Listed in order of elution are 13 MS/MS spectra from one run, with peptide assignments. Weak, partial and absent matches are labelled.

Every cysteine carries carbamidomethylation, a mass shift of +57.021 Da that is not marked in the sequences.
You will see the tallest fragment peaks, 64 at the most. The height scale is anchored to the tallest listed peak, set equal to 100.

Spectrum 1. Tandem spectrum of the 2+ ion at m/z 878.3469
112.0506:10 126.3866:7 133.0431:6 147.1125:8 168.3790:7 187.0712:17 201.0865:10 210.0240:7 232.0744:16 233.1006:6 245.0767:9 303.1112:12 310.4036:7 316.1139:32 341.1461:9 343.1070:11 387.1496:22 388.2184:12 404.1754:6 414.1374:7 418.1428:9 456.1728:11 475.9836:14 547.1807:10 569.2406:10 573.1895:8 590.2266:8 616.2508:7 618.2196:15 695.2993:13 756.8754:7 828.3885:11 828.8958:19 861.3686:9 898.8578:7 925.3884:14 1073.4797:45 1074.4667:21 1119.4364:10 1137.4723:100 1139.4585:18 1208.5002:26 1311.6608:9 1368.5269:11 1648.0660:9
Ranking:
1) ADEACAPDTESNM[+15.9949]AEK via the M+1 peak [99%]
Molecular formula: C67H107N19O32S2
Protein: Diacylglycerol kinase gamma (DGKG, P49619)
Residues: 116-131
Organism: Homo sapiens
Peak assignments: y1 at 147.1125 | y6 at 695.2993 | y8 at 925.3884 | y10 at 1137.4723 | y10^2+ at 569.2406 | y11 at 1208.5002 | y12 at 1368.5269 | b2 at 187.0712 | b3 at 316.1139 | b4 at 387.1496 | b5 at 547.1807 | b6 at 618.2196 | y10-CH4SO at 1073.4797 | a6 at 590.2266 | internal EA at 201.0865 | internal AC at 232.0744 | internal DE at 245.0767 | internal ACA at 303.1112 | imm. C(cam) at 133.0431

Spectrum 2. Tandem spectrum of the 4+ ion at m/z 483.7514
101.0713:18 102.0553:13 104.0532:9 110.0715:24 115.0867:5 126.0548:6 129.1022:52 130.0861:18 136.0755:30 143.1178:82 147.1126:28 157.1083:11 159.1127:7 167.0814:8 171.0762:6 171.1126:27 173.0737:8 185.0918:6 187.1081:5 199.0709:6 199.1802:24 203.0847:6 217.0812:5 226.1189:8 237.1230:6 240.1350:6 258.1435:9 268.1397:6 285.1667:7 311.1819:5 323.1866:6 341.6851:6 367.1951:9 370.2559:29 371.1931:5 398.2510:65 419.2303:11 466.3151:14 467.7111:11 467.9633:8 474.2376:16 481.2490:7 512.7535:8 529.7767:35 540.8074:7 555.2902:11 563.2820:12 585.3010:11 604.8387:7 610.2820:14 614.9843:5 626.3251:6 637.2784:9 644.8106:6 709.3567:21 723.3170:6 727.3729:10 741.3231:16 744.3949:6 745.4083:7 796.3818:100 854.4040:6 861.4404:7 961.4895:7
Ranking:
1) ESSLRATQPSENDKLQK via the M+1 peak [90%]
Molecular formula: C79H135N25O31
Protein: A-kinase anchor protein 9 (AKAP9, Q99996)
Residues: 1081-1097
Organism: Homo sapiens
Peak assignments: y1 at 147.1126 | y6 at 745.4083 | y8 at 961.4895 | y8^2+ at 481.2490 | y9^2+ at 529.7767 | b2 at 217.0812 | y1-H2O at 129.1022 | y1-NH3 at 130.0861 | y2-NH3 at 258.1435 | b2-H2O at 199.0709 | b5-H2O at 555.2902 | b6-H2O at 626.3251 | b7-H2O at 727.3729 | a1 at 102.0553 | imm. Q at 101.0713

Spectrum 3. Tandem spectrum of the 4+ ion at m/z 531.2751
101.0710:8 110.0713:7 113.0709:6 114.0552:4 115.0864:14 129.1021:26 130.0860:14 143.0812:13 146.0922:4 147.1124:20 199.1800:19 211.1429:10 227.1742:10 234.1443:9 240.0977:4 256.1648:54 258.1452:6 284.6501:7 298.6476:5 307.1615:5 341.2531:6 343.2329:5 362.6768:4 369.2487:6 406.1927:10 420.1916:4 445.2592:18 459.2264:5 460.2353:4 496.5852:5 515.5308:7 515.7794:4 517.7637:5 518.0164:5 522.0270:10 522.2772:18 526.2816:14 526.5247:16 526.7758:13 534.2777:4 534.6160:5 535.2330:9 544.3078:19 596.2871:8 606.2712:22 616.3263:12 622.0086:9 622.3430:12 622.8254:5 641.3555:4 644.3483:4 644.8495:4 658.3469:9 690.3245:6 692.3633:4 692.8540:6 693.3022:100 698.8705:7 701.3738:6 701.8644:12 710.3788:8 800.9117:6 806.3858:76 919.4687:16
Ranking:
1) TSRNHQDLHRELLMNQK via the M+2 peak [90%]
Molecular formula: C87H146N32O28S
Protein: Protein FAM107B (FAM107B, Q9H098)
Residues: 26-42
Organism: Homo sapiens
Peak assignments: y1 at 147.1124 | y10^2+ at 641.3555 | y11^2+ at 698.8705 | b4 at 459.2264 | b5 at 596.2871 | b5^2+ at 298.6476 | b6^2+ at 362.6768 | b7^2+ at 420.1916 | b12^3+ at 496.5852 | b13^2+ at 800.9117 | b13^3+ at 534.2777 | y1-H2O at 129.1021 | y1-NH3 at 130.0860 | y2-NH3 at 258.1452 | imm. Q at 101.0710 | imm. H at 110.0713 | b13^3+ isotope at 534.6160

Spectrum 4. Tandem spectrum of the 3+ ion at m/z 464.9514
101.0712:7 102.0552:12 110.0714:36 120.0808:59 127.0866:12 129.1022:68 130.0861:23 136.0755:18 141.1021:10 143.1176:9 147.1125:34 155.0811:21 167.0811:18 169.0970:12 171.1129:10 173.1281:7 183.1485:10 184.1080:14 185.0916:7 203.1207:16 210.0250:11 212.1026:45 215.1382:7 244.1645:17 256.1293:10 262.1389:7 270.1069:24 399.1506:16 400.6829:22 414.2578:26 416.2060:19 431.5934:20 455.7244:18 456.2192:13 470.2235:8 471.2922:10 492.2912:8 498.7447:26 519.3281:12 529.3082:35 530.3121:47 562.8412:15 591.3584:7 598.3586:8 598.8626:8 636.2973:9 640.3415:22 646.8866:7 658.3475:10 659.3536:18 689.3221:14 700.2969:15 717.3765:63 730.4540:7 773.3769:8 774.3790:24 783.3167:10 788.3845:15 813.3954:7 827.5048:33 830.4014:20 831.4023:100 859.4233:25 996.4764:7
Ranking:
1) VPASPLPGLERKK via the M+1 peak [90%]
Molecular formula: C63H110N18O17
Protein: Serine/threonine-protein kinase MARK2 (MARK2, Q7KZI7)
Residues: 453-465
Organism: Homo sapiens
Peak assignments: y1 at 147.1125 | y6 at 730.4540 | y7 at 827.5048 | y7^2+ at 414.2578 | y9^2+ at 519.3281 | y10^2+ at 562.8412 | y11^2+ at 598.3586 | y12^2+ at 646.8866 | y12^3+ at 431.5934 | y1-H2O at 129.1022 | y1-NH3 at 130.0861 | imm. E at 102.0552 | y11^2+ isotope at 598.8626

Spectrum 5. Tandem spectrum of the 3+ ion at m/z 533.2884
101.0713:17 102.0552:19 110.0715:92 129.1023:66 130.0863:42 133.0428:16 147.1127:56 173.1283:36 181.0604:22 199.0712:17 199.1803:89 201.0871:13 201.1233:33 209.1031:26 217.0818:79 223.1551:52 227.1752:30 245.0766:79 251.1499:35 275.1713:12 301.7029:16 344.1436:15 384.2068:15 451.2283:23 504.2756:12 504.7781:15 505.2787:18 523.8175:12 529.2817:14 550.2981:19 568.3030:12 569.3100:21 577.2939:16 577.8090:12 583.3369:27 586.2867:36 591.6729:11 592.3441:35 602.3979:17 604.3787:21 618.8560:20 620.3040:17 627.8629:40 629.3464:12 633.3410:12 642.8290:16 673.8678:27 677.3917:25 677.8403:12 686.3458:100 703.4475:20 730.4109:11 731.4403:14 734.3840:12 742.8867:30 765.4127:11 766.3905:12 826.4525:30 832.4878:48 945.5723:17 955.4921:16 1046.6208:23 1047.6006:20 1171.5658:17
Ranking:
1) HIAEVSQEVTRSLK via the M+1 peak [75%]
2) HIAEVSQ[+0.9840]EVTRSLK [10%]
3) another sequence or form [15%]
Either deamidation, or the instrument picked a heavier isotope.
Protein: Syntaxin-binding protein 1 (STXBP1, P61764)
Residues: 295-308
Organism: Homo sapiens
Peak assignments (first sequence): y1 at 147.1127 | y5 at 604.3787 | y6 at 703.4475 | y7 at 832.4878 | y12^2+ at 673.8678 | y13^2+ at 730.4109 | b2 at 251.1499 | b4 at 451.2283 | b5 at 550.2981 | y1-H2O at 129.1023 | y1-NH3 at 130.0863 | y11-H2O^2+ at 629.3464 | a2 at 223.1551 | imm. Q at 101.0713 | imm. E at 102.0552 | imm. H at 110.0715
Likely co-fragmented peptide: DEVAHTLTESRVLK/3 at m/z 533.29, with b2 at 245.0766 | b3 at 344.1436 | y5 at 602.3979 | y6 at 731.4403 | y8 at 945.5723 | y9 at 1046.6208

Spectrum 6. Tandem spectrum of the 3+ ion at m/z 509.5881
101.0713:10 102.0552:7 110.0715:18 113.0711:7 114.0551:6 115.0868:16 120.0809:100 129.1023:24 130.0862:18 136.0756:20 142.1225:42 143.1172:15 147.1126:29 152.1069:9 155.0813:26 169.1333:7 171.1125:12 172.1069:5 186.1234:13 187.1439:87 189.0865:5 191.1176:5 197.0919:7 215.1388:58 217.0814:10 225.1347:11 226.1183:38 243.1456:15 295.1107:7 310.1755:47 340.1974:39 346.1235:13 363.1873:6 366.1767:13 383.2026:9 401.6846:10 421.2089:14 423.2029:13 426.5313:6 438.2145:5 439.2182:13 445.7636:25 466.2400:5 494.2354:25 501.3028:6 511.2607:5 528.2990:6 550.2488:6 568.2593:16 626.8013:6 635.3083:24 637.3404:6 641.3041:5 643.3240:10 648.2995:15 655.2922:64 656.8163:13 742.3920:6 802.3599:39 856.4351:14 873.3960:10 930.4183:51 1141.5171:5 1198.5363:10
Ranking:
1) ITPGAR[+0.9840]GAFSEEYK [90%]
Molecular formula: C68H103N17O23
Protein: 2',3'-cyclic-nucleotide 3'-phosphodiesterase (CNP, P09543)
Residues: 88-101
Organism: Homo sapiens
Peak assignments: y1 at 147.1126 | y2 at 310.1755 | y3 at 439.2182 | y4 at 568.2593 | y5 at 655.2922 | y6 at 802.3599 | y6^2+ at 401.6846 | y7 at 873.3960 | y8 at 930.4183 | y12^2+ at 656.8163 | b2 at 215.1388 | y1-H2O at 129.1023 | y1-NH3 at 130.0862 | y3-H2O at 421.2089 | y4-H2O at 550.2488 | y10-NH3 at 1141.5171 | y11-NH3 at 1198.5363 | y12-NH3^2+ at 648.2995 | a2 at 187.1439 | internal PG at 155.0813 | internal SE-CO at 189.0865 | internal SE at 217.0814 | internal PGA at 226.1183 | internal SEE at 346.1235 | internal PGAR[+0.9840] at 383.2026 | internal PGAR[+0.9840]GA at 511.2607 | imm. E at 102.0552 | imm. F at 120.0809 | imm. Y at 136.0756

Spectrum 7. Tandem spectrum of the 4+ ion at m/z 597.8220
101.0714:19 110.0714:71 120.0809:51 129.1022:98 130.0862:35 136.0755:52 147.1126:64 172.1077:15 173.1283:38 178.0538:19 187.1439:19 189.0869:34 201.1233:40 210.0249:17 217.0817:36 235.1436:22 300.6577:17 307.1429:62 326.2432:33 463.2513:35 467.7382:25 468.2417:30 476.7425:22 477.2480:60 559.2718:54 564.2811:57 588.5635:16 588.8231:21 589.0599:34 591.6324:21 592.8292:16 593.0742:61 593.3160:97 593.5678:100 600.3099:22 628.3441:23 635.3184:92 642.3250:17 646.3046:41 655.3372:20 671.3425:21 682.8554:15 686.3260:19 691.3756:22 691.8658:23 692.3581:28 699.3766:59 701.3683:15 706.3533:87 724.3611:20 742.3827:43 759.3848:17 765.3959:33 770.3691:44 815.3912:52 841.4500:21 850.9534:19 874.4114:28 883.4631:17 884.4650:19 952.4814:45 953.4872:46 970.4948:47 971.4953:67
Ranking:
1) QAILHLERHDSVFVAAHTSAGK via the M+1 peak [90%]
Molecular formula: C105H167N33O31
Protein: Superkiller complex protein 2 (SKIC2, Q15477)
Residues: 317-338
Organism: Homo sapiens
Peak assignments: y1 at 147.1126 | y5 at 463.2513 | y6 at 600.3099 | y6^2+ at 300.6577 | y7 at 671.3425 | y8 at 742.3827 | y9 at 841.4500 | y19^3+ at 692.3581 | y1-H2O at 129.1022 | y1-NH3 at 130.0862 | y10-NH3 at 971.4953 | b11-NH3^2+ at 642.3250 | b12-H2O^2+ at 691.3756 | b12-NH3^2+ at 691.8658 | b13-NH3^2+ at 765.3959 | a1 at 101.0714 | a2 at 172.1077 | prec-NH3^4+ at 593.3160 | imm. H at 110.0714 | imm. F at 120.0809 | prec-NH3^4+ isotope at 593.5678

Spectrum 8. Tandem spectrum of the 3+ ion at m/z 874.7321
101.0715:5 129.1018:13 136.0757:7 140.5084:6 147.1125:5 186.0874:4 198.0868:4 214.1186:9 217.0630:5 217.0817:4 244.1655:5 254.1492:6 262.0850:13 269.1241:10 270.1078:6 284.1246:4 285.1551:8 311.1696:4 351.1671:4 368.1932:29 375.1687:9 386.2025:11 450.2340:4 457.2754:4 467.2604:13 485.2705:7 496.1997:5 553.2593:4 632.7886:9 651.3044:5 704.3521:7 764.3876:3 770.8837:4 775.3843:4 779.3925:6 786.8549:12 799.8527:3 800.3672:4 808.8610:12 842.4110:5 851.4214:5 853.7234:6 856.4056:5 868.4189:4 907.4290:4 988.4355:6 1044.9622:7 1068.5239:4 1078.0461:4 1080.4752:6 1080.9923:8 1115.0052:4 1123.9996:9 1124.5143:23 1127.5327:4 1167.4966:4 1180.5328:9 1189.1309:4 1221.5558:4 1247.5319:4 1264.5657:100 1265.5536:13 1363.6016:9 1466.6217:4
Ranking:
1) M[+15.9949]NLSAIQDREICCYSISCKEK via the M+1 peak [90%]
Molecular formula: C106H177N31O38S4
Peak assignments: y1 at 147.1125 | y5 at 651.3044 | y6 at 764.3876 | y7 at 851.4214 | y15^2+ at 988.4355 | y16^2+ at 1044.9622 | y17^2+ at 1080.4752 | y18^2+ at 1123.9996 | y19^2+ at 1180.5328 | b2 at 262.0850 | b3 at 375.1687 | y1-H2O at 129.1018 | y18-H2O^2+ at 1115.0052 | b2-CH4SO at 198.0868 | b3-CH4SO at 311.1696 | imm. Y at 136.0757

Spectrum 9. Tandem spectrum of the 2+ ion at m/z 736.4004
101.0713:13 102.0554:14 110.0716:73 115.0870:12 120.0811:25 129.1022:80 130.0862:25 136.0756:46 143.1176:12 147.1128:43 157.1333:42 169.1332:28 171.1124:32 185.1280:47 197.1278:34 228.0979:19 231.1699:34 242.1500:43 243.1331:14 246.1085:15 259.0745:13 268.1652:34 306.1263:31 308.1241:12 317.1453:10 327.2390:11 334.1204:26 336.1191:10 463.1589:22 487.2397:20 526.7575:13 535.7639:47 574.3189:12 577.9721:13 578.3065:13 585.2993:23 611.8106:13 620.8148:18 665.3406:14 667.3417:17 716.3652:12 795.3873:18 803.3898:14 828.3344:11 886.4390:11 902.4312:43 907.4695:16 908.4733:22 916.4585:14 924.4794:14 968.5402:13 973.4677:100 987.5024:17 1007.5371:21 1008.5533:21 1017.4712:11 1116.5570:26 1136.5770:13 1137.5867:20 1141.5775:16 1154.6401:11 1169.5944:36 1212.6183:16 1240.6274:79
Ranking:
1) SSAASVGRADAPVALV via the M+1 peak [99%]
Molecular formula: C62H107N19O22
Protein: Arf-GAP with GTPase, ANK repeat and PH domain-containing protein 2 (AGAP2, Q99490)
Residues: 1177-1192
Organism: Homo sapiens
Peak assignments: y2 at 231.1699 | y10 at 968.5402 | y12 at 1154.6401 | b3 at 246.1085 | b4 at 317.1453 | b8 at 716.3652 | b10 at 902.4312 | b11 at 973.4677 | b11^2+ at 487.2397 | b12^2+ at 535.7639 | b13 at 1169.5944 | b13^2+ at 585.2993 | b14 at 1240.6274 | b14^2+ at 620.8148 | b3-H2O at 228.0979 | b12-H2O^2+ at 526.7575 | b14-H2O^2+ at 611.8106 | internal APV at 268.1652

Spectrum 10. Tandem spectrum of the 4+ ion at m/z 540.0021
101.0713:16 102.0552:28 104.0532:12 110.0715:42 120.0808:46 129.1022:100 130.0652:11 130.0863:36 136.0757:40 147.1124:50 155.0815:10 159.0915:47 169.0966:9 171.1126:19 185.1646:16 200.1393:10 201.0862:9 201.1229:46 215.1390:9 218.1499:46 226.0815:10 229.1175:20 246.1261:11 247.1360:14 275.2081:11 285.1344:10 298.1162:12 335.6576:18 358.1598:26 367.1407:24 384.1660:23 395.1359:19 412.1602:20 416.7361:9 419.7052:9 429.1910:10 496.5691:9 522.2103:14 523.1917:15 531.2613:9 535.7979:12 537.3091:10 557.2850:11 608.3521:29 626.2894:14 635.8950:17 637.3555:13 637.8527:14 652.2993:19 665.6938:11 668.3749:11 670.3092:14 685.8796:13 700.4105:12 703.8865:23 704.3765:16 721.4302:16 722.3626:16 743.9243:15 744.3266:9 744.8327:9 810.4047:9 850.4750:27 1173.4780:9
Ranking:
1) SHRGMTPAEAEMHFLEN[+0.9840]AK [90%]
Molecular formula: C91H141N27O30S2
Protein: Band 4.1-like protein 3 (EPB41L3, Q9Y2J2)
Residues: 273-291
Organism: Homo sapiens
Peak assignments: y1 at 147.1124 | y2 at 218.1499 | y6 at 722.3626 | y13^3+ at 496.5691 | b5^2+ at 285.1344 | b6 at 670.3092 | b6^2+ at 335.6576 | b8^2+ at 419.7052 | y1-H2O at 129.1022 | y1-NH3 at 130.0863 | y2-H2O at 200.1393 | y2-NH3 at 201.1229 | y5-H2O at 557.2850 | b6-H2O at 652.2993 | internal LEN[+0.9840] at 358.1598 | imm. E at 102.0552 | imm. M at 104.0532 | imm. H at 110.0715 | imm. F at 120.0808

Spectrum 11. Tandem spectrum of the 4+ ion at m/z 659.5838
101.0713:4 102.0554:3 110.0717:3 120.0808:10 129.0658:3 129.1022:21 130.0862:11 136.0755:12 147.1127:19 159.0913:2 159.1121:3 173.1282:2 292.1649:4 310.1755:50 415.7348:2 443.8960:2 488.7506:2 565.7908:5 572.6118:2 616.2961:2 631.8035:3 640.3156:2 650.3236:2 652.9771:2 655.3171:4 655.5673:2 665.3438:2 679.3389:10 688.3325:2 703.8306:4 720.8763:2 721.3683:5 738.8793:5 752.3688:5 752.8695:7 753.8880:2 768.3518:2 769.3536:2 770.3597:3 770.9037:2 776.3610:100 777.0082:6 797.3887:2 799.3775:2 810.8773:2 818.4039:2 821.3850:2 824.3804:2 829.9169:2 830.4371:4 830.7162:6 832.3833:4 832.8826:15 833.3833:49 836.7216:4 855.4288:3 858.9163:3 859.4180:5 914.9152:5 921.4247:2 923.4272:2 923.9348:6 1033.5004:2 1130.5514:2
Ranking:
1) VSSQNRTRSFGHFPGPEFLDVEK via the M+1 peak [60%]
2) another sequence or form [40%]
Peak assignments: y1 at 147.1127 | y8^2+ at 488.7506 | y9 at 1033.5004 | y10 at 1130.5514 | y10^2+ at 565.7908 | b12^2+ at 679.3389 | b13^2+ at 752.8695 | b15^2+ at 829.9169 | y1-H2O at 129.1022 | y1-NH3 at 130.0862 | b6-NH3 at 655.3171 | b15-NH3^2+ at 821.3850 | a2 at 159.1121 | imm. Q at 101.0713 | imm. E at 102.0554 | imm. H at 110.0717 | imm. F at 120.0808

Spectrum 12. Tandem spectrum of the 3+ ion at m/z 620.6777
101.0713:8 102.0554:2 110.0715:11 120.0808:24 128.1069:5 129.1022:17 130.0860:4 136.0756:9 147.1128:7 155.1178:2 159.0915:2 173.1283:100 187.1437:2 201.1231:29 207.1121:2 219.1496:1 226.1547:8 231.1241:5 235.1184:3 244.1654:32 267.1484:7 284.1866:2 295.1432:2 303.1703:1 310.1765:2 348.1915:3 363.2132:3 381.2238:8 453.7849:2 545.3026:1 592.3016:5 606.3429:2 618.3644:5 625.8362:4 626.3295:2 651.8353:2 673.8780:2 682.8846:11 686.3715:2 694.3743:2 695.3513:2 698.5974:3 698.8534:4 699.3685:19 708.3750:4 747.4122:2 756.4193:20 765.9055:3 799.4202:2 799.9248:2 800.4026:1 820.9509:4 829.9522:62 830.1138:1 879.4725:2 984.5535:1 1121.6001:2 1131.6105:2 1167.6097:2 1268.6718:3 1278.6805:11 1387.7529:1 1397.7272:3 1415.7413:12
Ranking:
1) TVFFESLERQLKHPK via the M+1 peak [99%]
Molecular formula: C86H135N23O23
Protein: Ubiquitin-like modifier-activating enzyme 6 (UBA6, A0AVT1)
Residues: 296-310
Organism: Homo sapiens
Peak assignments: y1 at 147.1128 | y2 at 244.1654 | y3 at 381.2238 | y7^2+ at 453.7849 | y10^2+ at 618.3644 | y11^2+ at 682.8846 | y12^2+ at 756.4193 | y13^2+ at 829.9522 | b2 at 201.1231 | b3 at 348.1915 | y1-H2O at 129.1022 | y1-NH3 at 130.0860 | y2-H2O at 226.1547 | y3-H2O at 363.2132 | y11-H2O^2+ at 673.8780 | y12-H2O^2+ at 747.4122 | y13-H2O^2+ at 820.9509 | b13-H2O^2+ at 799.4202 | b13-NH3^2+ at 799.9248 | a2 at 173.1283 | internal HP at 235.1184 | internal FF-CO at 267.1484 | internal FF at 295.1432 | imm. Q at 101.0713 | imm. E at 102.0554 | imm. H at 110.0715 | imm. F at 120.0808

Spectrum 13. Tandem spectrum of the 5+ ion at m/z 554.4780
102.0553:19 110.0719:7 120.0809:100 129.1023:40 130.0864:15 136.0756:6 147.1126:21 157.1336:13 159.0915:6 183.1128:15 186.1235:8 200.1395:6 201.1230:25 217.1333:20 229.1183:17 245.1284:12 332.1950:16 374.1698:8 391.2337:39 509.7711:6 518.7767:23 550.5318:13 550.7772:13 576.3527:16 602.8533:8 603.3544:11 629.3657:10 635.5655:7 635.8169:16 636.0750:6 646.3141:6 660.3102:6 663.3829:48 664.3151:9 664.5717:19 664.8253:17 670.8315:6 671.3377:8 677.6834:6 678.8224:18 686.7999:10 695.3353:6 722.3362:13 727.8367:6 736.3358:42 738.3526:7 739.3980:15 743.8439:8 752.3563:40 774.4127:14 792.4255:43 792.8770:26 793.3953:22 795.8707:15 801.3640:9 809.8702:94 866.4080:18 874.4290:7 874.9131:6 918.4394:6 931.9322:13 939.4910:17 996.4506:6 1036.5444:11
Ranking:
1) LDNNWGREERQSVFPFESGKPFK via the M+1 peak [90%]
Molecular formula: C125H183N35O37
Protein: Galectin-3 (LGALS3, P17931)
Residues: 177-199
Organism: Homo sapiens
Peak assignments: y1 at 147.1126 | y3 at 391.2337 | y5 at 576.3527 | y6 at 663.3829 | y6^2+ at 332.1950 | y7 at 792.4255 | y8 at 939.4910 | y9 at 1036.5444 | y9^2+ at 518.7767 | b2 at 229.1183 | b13^2+ at 792.8770 | b14^2+ at 866.4080 | b22^3+ at 874.4290 | y1-H2O at 129.1023 | y1-NH3 at 130.0864 | y7-H2O at 774.4127 | y9-H2O^2+ at 509.7711 | a2 at 201.1230 | internal GK at 186.1235 | internal FP-CO at 217.1333 | internal FP at 245.1284 | internal PFE at 374.1698 | imm. E at 102.0553 | imm. F at 120.0809 | imm. W at 159.0915

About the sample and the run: The sample material stems from Homo sapiens. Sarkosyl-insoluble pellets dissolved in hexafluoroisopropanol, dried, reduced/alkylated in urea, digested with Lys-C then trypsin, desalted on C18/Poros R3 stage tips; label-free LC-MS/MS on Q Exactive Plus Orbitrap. The sample: material: brain; extract: sarkosyl-insoluble fraction; clinical group: Parkinson's disease; method: label-free LC-MS/MS, Q Exactive Plus. For digestion, trypsin was used. How were the ions fragmented? By HCD.